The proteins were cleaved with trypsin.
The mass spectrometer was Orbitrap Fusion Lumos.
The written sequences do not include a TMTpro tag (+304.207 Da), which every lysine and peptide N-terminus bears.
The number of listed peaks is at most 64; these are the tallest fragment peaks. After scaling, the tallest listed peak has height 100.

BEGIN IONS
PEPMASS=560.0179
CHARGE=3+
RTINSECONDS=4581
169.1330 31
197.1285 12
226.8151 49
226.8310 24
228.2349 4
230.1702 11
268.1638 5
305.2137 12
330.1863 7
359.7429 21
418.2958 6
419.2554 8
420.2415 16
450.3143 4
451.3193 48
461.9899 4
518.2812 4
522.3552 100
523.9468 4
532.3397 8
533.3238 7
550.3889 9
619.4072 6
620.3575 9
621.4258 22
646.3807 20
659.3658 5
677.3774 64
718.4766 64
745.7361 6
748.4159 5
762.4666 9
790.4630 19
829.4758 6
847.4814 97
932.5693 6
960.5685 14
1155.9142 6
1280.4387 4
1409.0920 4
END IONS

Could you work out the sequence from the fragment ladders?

The precursor sits at m/z 560.0179 with charge 3+, so the neutral mass is 1677.032 Da.

y fragments, read from the C-terminus, starting with one water and one proton (19.018):
y1 451.3193: +432.3015 = K(+304.21)
y2 522.3552: +71.0359 = A
y3 621.4258: +99.0706 = V
y4 718.4766: +97.0508 = P
MH+ - last y ion: 959.56 = an unassigned stretch

b ions read from the N-terminal end; the starting point is a proton (1.007):
b1 420.2415: +419.2342 = D with the terminal +304.21
b2 533.3238: +113.0823 = L/I
b3 620.3575: +87.0337 = S
b4 677.3774: +57.0199 = G
b5 790.4630: +113.0856 = L/I
b6 847.4814: +57.0184 = G
b7 960.5685: +113.0871 = L/I

We match the spectrum to DLSGIGIPVAK, calculated mass 1677.032 Da. Caveat: nothing in these steps tells L from I.

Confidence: very high, 99%
Marked peaks: 451.3193 y1 | 522.3552 y2 | 621.4258 y3 | 718.4766 y4 | 359.7429 y4++ | 420.2415 b1 | 533.3238 b2 | 620.3575 b3 | 677.3774 b4 | 790.4630 b5 | 847.4814 b6 | 960.5685 b7 | 659.3658 b4-H2O | 829.4758 b6-H2O | 762.4666 a5 | 932.5693 a7 | 169.1330 internal PV-CO | 197.1285 internal PV | 268.1638 internal GIP | 305.2137 intact tag